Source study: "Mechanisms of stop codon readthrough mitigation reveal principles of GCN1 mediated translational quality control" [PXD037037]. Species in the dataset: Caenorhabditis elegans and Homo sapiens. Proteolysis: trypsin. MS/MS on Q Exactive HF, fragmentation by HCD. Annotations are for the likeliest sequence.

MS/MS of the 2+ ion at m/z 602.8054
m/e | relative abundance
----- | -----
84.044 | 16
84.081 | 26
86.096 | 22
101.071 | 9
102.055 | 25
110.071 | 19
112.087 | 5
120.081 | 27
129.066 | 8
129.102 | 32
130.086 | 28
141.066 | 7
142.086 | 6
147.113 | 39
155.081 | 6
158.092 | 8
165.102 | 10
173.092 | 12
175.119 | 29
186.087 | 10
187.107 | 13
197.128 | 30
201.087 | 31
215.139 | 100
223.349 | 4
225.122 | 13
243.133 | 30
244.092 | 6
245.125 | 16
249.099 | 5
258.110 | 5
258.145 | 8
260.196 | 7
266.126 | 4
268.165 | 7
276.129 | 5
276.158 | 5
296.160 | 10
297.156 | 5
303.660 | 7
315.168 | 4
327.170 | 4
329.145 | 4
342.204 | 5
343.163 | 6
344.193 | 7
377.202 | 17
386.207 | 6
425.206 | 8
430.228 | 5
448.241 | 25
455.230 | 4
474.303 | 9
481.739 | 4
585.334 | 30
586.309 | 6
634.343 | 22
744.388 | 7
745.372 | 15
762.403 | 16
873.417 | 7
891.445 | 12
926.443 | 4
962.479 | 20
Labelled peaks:
m/z 147.113: y1 +K
m/z 276.158: y2 +E
m/z 377.202: y3 +T
m/z 448.241: y4 +A
m/z 634.343: y5 +K[Carboxymethyl]
m/z 762.403: y6 +Q
m/z 891.445: y7 +E
m/z 962.479: y8 +A
m/z 481.739: y8(2+)
m/z 243.133: b2 +EL
m/z 129.102: y1-H2O
m/z 130.086: y1-NH3
m/z 258.145: y2-H2O
m/z 430.228: y4-H2O
m/z 744.388: y6-H2O
m/z 745.372: y6-NH3
m/z 873.417: y7-H2O
m/z 225.122: b2-H2O
m/z 296.160: b3-H2O
m/z 425.206: b4-H2O
m/z 102.055: a1
m/z 215.139: a2
m/z 155.081: internal AT-H2O
m/z 173.092: internal AT
m/z 201.087: internal AE
m/z 258.110: internal EQ
m/z 315.168: internal QK[Carboxymethyl]
m/z 329.145: internal AEQ
m/z 386.207: internal QK[Carboxymethyl]A
m/z 84.044: imm(E-H2O)
m/z 84.081: imm(K-NH3)
m/z 86.096: imm(L/I)
m/z 101.071: imm(Q)
Top candidate: ELAEQK[Carboxymethyl]ATEK (likely, 75%); alternatively other (long shot, 25%)
Neutral mass: 1203.596 Da